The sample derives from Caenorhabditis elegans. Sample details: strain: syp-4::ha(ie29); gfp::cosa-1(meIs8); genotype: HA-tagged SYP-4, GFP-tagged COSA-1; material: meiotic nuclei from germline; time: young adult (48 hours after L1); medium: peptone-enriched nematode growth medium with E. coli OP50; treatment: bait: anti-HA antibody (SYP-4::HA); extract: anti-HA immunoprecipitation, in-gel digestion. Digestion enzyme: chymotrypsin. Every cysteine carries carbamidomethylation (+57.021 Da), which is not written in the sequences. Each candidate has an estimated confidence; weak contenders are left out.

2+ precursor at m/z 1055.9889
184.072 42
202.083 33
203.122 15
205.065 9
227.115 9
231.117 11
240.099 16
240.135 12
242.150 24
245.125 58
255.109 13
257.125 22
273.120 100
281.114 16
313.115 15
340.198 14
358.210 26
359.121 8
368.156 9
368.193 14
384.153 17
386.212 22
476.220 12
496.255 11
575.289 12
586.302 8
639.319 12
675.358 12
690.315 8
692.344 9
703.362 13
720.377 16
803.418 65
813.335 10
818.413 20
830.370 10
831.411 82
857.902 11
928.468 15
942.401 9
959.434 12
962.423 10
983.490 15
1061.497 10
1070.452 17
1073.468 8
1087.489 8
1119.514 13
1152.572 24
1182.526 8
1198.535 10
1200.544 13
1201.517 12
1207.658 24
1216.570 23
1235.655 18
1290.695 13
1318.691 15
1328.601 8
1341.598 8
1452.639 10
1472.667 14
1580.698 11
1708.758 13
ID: GSGAIQQQNEDKSEKMVDF 0.90
Modifications: none; Formula: C87H139N25O34S; Error: -0.2 ppm; Share of listed intensity explained: 36%; Backbone bonds with an ion: 6 of 18; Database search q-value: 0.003; From protein: Phosphatidate cytidylyltransferase, mitochondrial (Y71F9B.2, Q9N4G7); Taxon: Caenorhabditis elegans
Peak assignments:
184.072 42 b3-H2O
202.083 33 b3
203.122 15 unknown
205.065 9 unknown
227.115 9 unknown
231.117 11 unknown
240.099 16 unknown
240.135 12 unknown
242.150 24 internal GAI
245.125 58 a4
255.109 13 b4-H2O
257.125 22 unknown
273.120 100 b4
281.114 16 y2
313.115 15 unknown
340.198 14 unknown
358.210 26 unknown
359.121 8 internal NED
368.156 9 unknown
368.193 14 b5-H2O
384.153 17 unknown
386.212 22 unknown
476.220 12 internal SEKM
496.255 11 b6-H2O
575.289 12 unknown
586.302 8 unknown
639.319 12 y5
675.358 12 unknown
690.315 8 unknown
692.344 9 unknown
703.362 13 unknown
720.377 16 unknown
803.418 65 unknown
813.335 10 unknown
818.413 20 unknown
830.370 10 unknown
831.411 82 unknown
857.902 11 unknown
928.468 15 unknown
942.401 9 unknown
959.434 12 unknown
962.423 10 unknown
983.490 15 y8
1061.497 10 unknown
1070.452 17 unknown
1073.468 8 unknown
1087.489 8 unknown
1119.514 13 unknown
1152.572 24 unknown
1182.526 8 unknown
1198.535 10 unknown
1200.544 13 unknown
1201.517 12 unknown
1207.658 24 unknown
1216.570 23 unknown
1235.655 18 unknown
1290.695 13 unknown
1318.691 15 unknown
1328.601 8 unknown
1341.598 8 y11
1452.639 10 y12-NH3
1472.667 14 b14
1580.698 11 y13-NH3
1708.758 13 y14-NH3